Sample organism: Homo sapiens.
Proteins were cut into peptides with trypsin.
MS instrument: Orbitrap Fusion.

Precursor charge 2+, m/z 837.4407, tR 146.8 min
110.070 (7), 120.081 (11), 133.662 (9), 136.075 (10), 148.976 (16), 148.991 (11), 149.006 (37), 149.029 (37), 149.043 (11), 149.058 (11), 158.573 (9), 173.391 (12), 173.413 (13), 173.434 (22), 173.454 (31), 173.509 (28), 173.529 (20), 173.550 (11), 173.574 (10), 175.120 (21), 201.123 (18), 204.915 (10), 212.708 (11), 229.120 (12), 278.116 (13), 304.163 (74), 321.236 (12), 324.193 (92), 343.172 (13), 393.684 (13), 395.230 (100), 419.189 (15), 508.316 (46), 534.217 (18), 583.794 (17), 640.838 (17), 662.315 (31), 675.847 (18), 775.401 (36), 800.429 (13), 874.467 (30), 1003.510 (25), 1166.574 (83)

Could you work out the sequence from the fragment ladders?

Precursor at m/z 837.4407 and 2+, hence neutral mass 1672.867 Da.

y-ion ladder, read starting at the C-terminus, from H2O plus a proton (19.018):
y1 175.120: +156.102 = R
y2 304.163: +129.043 = E
y3 419.189: +115.026 = D
y4 534.217: +115.028 = D
y5 662.315: +128.098 = K
y6 775.401: +113.086 = L/I
y7 874.467: +99.066 = V
y8 1003.510: +129.043 = E
y9 1166.574: +163.064 = Y
Last y ion to whole peptide (MH+): 507.30 = a gap, not read here

Reading the b ions from the N-terminus, with a proton (1.007) as the start:
b ion 324.193: +323.186 = a gap, not read here
b ion 395.230: +71.037 = A
b ion 508.316: +113.086 = L/I
b ion 800.429: +292.113 = a mass that would fit E + Y

Together the steps give <323.186>ALYEVLKDDER, with each open stretch written as its mass. I and L are not distinguished.

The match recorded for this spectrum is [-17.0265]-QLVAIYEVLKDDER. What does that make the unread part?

[-17.0265]-QLV weighs 323.185, for the gap of 323.186.
Peptide mass: 1672.867 Da (calculated).

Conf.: 99%
Ion assignments: {"175.120": "y1", "304.163": "y2", "419.189": "y3", "534.217": "y4", "662.315": "y5", "775.401": "y6", "874.467": "y7", "1003.510": "y8", "1166.574": "y9", "583.794": "y9++", "675.847": "y11++", "324.193": "b3", "395.230": "b4", "508.316": "b5", "800.429": "b7", "201.123": "internal EV-CO", "229.120": "internal EV", "136.075": "imm(Y)"}